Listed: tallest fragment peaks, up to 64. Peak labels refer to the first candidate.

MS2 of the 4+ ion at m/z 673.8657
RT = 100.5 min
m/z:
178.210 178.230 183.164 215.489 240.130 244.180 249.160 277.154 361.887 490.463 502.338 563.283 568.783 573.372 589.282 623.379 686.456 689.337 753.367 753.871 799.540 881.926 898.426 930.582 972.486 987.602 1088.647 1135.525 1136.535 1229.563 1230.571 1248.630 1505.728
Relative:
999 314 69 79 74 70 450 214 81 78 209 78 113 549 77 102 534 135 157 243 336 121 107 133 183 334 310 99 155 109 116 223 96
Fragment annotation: a2 = 249.16; b2 = 277.15; y3 = 502.34; y4 = 573.37; y5 = 686.46; b11^2 = 689.34; b12^2 = 753.37; b12^2 isotope = 753.87; y6 = 799.54; y7 = 930.58; y8 = 987.60; y9 = 1088.65; b10 = 1248.63; b12 = 1505.73
What it could be:
#1 YLEEERPFAIEQVTGMLLAK[GG]LK [almost certain]
Modified residues: a diglycine remnant of ubiquitin on K20 | Formula: C122H198N30O36S | Bonds covered: 11 of 21 | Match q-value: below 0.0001 | Protein: Heat shock 70 kDa protein 4L (HSPA4L, O95757) | Organism: Homo sapiens | Measured neutral mass: 2691.434 Da | Stretches of unproven order: Y1-L2, E3-I10, K20-K22

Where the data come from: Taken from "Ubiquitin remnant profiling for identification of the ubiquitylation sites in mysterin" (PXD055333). Source species: Homo sapiens. The study maps ubiquitylation sites in the ubiquitin ligase mysterin by ubiquitin remnant (K-ε-GG) profiling. HEK293T cells transiently expressed FLAG-tagged wild-type mysterin or its RING finger, RZ finger, ATPase, or combined mutants, or an empty mock control, each in duplicate. Enzymatic digestion was performed using trypsin. Fragmentation was carried out by HCD, with Orbitrap Fusion Lumos as the instrument.